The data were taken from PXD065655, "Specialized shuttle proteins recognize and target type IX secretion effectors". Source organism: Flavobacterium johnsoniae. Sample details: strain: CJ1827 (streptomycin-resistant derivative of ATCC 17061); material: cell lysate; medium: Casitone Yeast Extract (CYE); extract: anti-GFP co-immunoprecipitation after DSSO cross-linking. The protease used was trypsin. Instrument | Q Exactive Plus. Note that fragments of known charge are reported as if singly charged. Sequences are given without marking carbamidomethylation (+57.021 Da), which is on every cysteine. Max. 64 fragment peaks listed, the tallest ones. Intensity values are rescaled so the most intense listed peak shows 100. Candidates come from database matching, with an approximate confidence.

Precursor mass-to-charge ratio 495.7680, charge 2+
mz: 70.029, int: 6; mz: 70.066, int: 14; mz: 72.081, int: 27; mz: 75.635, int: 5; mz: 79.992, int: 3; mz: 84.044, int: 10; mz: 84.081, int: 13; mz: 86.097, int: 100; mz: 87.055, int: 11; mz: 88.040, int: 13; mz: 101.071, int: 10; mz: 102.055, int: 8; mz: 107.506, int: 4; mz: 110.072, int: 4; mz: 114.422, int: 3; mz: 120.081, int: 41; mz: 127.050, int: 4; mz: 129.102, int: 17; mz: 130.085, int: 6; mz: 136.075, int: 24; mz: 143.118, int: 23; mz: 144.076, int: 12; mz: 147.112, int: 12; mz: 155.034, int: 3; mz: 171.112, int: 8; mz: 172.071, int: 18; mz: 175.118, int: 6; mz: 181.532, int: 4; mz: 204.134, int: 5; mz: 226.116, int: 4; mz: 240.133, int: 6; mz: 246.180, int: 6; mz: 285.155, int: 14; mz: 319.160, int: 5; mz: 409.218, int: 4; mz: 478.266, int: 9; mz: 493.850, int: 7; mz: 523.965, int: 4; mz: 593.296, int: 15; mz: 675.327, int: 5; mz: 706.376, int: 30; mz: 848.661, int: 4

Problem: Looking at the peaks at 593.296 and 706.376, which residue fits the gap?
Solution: The separation is 113.080, consistent with leucine or isoleucine (L/I) at residue mass 113.084.

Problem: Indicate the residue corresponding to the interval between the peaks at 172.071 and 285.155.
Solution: The two peaks differ by 113.084; this matches leucine or isoleucine (L/I), residue mass 113.084.

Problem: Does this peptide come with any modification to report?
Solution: Negative.

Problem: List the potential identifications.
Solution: NGLLDMTVK
Reliability: firm

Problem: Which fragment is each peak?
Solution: {"147.11": "y1 +K", "246.18": "y2 +V", "478.27": "y4 +MT", "593.30": "y5 +D", "706.38": "y6 +L", "172.07": "b2 +NG", "285.16": "b3 +L", "129.10": "y1-H2O", "130.09": "y1-NH3", "87.06": "a1", "144.08": "a2", "143.12": "internal GL-CO", "171.11": "internal GL", "72.08": "imm. V", "84.08": "imm. K-NH3", "86.10": "imm. L/I", "88.04": "imm. D"}